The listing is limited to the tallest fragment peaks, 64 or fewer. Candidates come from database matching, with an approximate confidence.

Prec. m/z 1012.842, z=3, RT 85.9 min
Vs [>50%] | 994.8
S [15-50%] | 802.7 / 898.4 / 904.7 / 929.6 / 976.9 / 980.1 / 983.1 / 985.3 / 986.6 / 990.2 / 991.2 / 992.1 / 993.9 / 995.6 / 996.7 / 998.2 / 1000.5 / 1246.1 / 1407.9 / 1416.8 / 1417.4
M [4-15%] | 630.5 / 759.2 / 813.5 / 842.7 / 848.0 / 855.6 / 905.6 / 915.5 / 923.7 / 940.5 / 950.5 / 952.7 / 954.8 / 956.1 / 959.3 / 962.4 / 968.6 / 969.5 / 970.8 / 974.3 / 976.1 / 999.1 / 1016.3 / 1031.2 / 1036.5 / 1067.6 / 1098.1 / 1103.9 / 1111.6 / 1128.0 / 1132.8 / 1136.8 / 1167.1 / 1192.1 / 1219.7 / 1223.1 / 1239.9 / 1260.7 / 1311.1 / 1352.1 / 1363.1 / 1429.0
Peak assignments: y8 (802.7); y11 +QTT (1132.8); b19²⁺ (952.7); b28²⁺ (1416.8)
Top candidate: VATDETASITEGMVVNGDIQTTGSLDLIGK picked at isotope +1, 60%
Observed mass: 3035.504 Da (M+1 peak)

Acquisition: Digestion enzyme: trypsin. Fragmentation technique: CID. Expect fragment mass errors of up to 0.5 m/z.